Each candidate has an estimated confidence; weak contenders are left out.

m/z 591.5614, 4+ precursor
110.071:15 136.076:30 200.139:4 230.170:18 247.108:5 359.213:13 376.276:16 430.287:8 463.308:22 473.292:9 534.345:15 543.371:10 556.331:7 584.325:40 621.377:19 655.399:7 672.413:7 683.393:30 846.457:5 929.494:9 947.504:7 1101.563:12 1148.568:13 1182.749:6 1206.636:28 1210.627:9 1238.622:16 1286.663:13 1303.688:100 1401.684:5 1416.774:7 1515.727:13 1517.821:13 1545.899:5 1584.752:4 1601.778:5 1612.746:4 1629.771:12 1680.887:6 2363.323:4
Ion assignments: 110.07 is H immonium, 136.08 is Y immonium, 230.17 is cleaved tag, 376.28 is y1, 430.29 is b2, 463.31 is y2, 534.35 is y3, 543.37 is b3, 621.38 is y4, 672.41 is b4, 1101.56 is b8, 1210.63 is a9, 1238.62 is b9, 1401.68 is b10, 1515.73 is b11, 1601.78 is a12, 1612.75 is b12-NH3, 1629.77 is b12
Candidate: [TMT6plex]-SLLEGQEDHYNNLSASK[TMT6plex]
Confidence in the match: 99%
Mods: a TMT 6/10/11-plex tag on the N-terminus and a TMT 6/10/11-plex tag on K17; Chemical formula: C96[13C]8H165N25[15N]2O35; Precursor mass error: -0.2 ppm; Matched intensity: 41%; Backbone bonds with an ion: 12 of 16; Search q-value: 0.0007; Stretches of unproven order: S1-L2, G5-D8

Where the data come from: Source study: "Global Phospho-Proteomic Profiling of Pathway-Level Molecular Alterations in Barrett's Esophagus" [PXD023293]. organism=Homo sapiens. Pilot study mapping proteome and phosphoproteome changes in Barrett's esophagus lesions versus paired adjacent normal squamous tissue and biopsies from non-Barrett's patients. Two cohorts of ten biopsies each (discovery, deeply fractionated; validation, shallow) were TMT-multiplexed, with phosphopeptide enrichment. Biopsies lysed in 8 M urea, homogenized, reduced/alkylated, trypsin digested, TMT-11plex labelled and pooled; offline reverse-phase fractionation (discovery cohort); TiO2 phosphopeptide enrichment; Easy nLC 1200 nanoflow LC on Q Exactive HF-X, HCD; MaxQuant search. The sample: material: esophageal biopsy; multiplexed: Barrett's esophagus, paired adjacent normal and non-Barrett's control biopsies. The proteins were cleaved with trypsin. The instrument used was Q Exactive HF-X. Processing: isotope clusters collapsed and converted to charge 1; other peaks left as measured.